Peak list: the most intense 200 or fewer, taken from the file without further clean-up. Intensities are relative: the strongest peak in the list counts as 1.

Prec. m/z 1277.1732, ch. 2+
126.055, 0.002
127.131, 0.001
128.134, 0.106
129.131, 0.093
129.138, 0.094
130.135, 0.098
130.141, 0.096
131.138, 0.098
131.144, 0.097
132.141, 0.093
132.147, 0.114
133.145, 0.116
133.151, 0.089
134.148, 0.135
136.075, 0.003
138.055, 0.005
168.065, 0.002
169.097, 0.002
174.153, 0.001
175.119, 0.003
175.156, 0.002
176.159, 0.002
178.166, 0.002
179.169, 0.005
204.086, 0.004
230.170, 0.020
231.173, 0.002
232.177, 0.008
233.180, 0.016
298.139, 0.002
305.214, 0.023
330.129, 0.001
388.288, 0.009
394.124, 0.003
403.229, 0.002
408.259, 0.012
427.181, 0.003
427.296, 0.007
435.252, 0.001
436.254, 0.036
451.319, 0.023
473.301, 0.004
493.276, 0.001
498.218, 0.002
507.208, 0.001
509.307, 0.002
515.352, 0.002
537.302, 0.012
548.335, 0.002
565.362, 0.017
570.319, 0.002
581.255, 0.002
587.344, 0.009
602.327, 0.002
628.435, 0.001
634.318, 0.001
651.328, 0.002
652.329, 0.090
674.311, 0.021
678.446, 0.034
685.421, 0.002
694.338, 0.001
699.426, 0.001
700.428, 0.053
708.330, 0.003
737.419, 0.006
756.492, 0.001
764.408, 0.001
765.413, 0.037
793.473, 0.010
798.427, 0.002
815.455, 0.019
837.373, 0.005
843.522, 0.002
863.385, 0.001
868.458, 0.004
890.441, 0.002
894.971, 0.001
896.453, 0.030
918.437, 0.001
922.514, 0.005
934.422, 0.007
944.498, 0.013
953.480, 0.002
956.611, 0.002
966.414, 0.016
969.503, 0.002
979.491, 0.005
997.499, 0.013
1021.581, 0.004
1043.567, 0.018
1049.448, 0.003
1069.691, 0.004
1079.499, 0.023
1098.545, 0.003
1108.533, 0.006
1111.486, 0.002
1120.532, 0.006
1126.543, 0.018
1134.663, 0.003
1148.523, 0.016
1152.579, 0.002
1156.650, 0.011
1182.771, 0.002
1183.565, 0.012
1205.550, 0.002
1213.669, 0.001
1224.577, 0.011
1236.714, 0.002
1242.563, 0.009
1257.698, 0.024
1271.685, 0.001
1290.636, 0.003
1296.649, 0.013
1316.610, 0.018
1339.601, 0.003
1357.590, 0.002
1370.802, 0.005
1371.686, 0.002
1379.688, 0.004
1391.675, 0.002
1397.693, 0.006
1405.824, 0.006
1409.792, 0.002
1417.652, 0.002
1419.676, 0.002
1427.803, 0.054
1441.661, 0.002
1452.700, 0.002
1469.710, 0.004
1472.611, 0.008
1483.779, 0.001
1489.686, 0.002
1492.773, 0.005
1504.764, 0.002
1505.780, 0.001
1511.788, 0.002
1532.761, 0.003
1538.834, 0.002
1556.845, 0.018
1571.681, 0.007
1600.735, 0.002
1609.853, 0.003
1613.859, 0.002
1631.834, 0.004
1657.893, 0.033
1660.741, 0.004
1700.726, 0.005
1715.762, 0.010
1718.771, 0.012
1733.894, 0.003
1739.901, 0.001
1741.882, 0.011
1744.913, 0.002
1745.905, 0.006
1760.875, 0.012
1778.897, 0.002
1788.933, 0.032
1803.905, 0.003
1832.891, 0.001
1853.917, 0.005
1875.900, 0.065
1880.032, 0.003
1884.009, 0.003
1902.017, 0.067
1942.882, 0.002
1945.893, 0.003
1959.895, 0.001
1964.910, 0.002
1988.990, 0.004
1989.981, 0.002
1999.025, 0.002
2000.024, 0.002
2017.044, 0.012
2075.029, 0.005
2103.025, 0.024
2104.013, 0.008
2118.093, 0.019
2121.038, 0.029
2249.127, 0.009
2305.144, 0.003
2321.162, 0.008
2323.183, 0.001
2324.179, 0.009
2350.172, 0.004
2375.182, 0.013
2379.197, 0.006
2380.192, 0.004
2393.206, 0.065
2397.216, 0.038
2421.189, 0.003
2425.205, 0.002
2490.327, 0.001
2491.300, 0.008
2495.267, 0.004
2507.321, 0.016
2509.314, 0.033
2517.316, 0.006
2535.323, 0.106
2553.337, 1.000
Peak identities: 451.319: y1 +K[TMTpro]; 565.362: y2 +N; 678.446: y3 +I; 793.473: y4 +D; 944.498: y5 +E[Cation:Na]; 1043.567: y6 +V; 1156.650: y7 +I; 1257.698: y8 +T; 1427.803: y10 +GI; 1556.845: y11 +E; 1657.893: y12 +T; 1788.933: y13 +M; 894.971: y13(2+); 1902.017: y14 +I; 2017.044: y15 +D; 2118.093: y16 +T; 436.254: b1 +[TMTpro]-M; 537.302: b2 +T; 652.329: b3 +D; 765.413: b4 +I; 896.453: b5 +M; 997.499: b6 +T; 1126.543: b7 +E; 1183.565: b8 +G; 1296.649: b9 +I; 1397.693: b10 +T; 1609.853: b12 +IV; 1760.875: b13 +E[Cation:Na]; 1875.900: b14 +D; 1988.990: b15 +I; 2103.025: b16 +N; 548.335: y2-NH3; 1409.792: y10-H2O; 1538.834: y11-H2O; 1884.009: y14-H2O; 1999.025: y15-H2O; 634.318: b3-H2O; 979.491: b6-H2O; 1108.533: b7-H2O; 1379.688: b10-H2O; 1492.773: b11-H2O; 408.259: a1; 509.307: a2; 737.419: a4; 868.458: a5; 969.503: a6; 1098.545: a7; 2075.029: a16; 2553.337: parent; 305.214: cleaved tag; 127.131: reporter; 128.134: reporter; 129.131: reporter; 129.138: reporter; 130.135: reporter; 130.141: reporter; 131.138: reporter; 131.144: reporter; 132.141: reporter; 132.147: reporter; 133.145: reporter; 133.151: reporter; 134.148: reporter; 1989.981: b15 13C; 2000.024: y15-H2O 13C; 2104.013: b16 13C
Call: [TMTpro]-MTDIMTEGITIVEDINK[TMTpro] + a sodium ion in place of a proton (+21.982 Da) (site open) [good]
Protein: Syntaxin-binding protein 1 (Stxbp1, P61765) | Residues: 47-63 | Taxon: Rattus norvegicus

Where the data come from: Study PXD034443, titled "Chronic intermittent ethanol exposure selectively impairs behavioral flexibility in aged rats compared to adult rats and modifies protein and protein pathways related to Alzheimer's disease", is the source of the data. The biological material was derived from Rattus norvegicus. The sample: material: hippocampus; time: aged (70 weeks old at start); tmt mix: ethanol gavage and water gavage rats; fraction: 24. The protease used was trypsin. For these measurements the instrument was Q Exactive HF.